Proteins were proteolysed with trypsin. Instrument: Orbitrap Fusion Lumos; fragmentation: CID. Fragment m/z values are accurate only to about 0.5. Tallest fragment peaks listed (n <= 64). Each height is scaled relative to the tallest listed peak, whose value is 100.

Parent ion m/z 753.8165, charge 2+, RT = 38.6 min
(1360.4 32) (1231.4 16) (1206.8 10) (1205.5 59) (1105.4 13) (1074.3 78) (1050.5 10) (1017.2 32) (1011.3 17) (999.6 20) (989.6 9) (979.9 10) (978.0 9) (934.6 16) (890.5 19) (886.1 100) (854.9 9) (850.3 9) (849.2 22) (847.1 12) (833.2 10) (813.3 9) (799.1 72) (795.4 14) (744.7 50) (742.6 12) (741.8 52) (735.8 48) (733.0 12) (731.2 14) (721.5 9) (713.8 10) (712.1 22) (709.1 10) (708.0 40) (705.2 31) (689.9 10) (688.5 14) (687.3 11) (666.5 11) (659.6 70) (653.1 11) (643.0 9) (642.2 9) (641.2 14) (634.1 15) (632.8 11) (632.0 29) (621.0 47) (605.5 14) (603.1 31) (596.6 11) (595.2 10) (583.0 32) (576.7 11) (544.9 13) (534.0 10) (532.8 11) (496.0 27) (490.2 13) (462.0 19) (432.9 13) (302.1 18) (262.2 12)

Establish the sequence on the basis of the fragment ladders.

The precursor m/z of 753.8165 at charge 2+ translates to a neutral mass of 1505.618 Da.

y series | from C-terminus | start H2O + H+ (19.018):
y ion 496.0: +477.0 = residues left unassigned
y ion 583.0: +87.0 = S
y ion 712.1: +129.1 = E
y ion 799.1: +87.0 = S
y ion 886.1: +87.0 = S
y ion 1017.2: +131.1 = M
y ion 1074.3: +57.1 = G
y ion 1205.5: +131.2 = M
How far from the last y ion to MH+? 301.1 = possibly D + W

b series, read from the N-terminus, starting from a proton (1.007):
b ion 302.1: +301.1 = possibly D + W
b ion 432.9: +130.8 = M
b ion 490.2: +57.3 = G
b ion 621.0: +130.8 = M
b ion 708.0: +87.0 = S
b ion 1011.3: +303.3 = possibly F + R, or M(+15.99) + R
b ion 1231.4: +220.1 = possibly G + Y
b ion 1360.4: +129.0 = E
Step from the last b ion to MH+ less water: 128.2 = K/Q

That gives <gap 301.1>MGMSSES<gap 220.1>E(K/Q); these steps do not settle the rest.

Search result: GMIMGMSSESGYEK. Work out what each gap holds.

- GMI: calculated 301.146, observed 301.1
- GY: calculated 220.085, observed 220.1
Total: 1505.620 Da calculated, 1505.618 Da from the precursor.

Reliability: 99%
Assignments:
y4: 496.0
y5: 583.0
y6: 712.1
y7: 799.1
y8: 886.1
y9: 1017.2
y10: 1074.3
y11: 1205.5
y12(2+): 659.6
b3: 302.1
b4: 432.9
b5: 490.2
b6: 621.0
b7: 708.0
b10: 1011.3
b12: 1231.4
b13: 1360.4
a5: 462.0
y11(2+) or b6-H2O: 603.1
precursor-H2O(2+): 744.7
b7 13C: 709.1